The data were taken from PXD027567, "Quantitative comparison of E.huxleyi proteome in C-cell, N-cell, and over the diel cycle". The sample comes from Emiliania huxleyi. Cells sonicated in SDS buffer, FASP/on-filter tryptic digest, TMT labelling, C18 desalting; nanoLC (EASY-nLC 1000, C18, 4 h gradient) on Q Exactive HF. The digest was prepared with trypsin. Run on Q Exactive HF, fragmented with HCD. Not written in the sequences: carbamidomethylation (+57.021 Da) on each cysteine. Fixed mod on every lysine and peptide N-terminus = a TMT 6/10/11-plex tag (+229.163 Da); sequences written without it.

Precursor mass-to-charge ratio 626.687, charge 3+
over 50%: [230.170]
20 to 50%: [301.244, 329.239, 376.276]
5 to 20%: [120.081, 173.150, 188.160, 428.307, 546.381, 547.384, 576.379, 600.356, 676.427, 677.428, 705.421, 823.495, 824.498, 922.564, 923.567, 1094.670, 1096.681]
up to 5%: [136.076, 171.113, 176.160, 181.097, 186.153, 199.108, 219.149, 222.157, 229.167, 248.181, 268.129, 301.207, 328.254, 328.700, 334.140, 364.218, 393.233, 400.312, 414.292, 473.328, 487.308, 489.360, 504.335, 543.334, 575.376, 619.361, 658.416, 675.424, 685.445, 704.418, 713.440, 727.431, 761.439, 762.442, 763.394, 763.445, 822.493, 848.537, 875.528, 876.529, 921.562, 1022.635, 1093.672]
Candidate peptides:
#1 ALEGIPTSNFDQK, 0.90
Theoretical neutral mass: 1877.0300 Da; Share of listed intensity explained: 37%; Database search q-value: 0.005; Source protein: Heat shock protein 60 (EMIHUDRAFT_459873, R1D6F2); Location: 445-457; Taxon: Emiliania huxleyi; Residues the ladder does not order: P6-F10
Ions assigned: intact tag 230.170, y1 376.276, b4 600.356, F immonium 120.081, y2 504.335, b5 713.440, b3 543.334, b1 301.207, a5 685.445, y2-NH3 487.308, y3 619.361, b2 414.292
Looks chimeric with: VVFEGLK, 2+, precursor 625.40. Ions: b2 428.307, y2 489.360, y3 546.381, b3 575.376, y4 675.424, b4 704.418, b5 761.439, y5 822.493, y6 921.562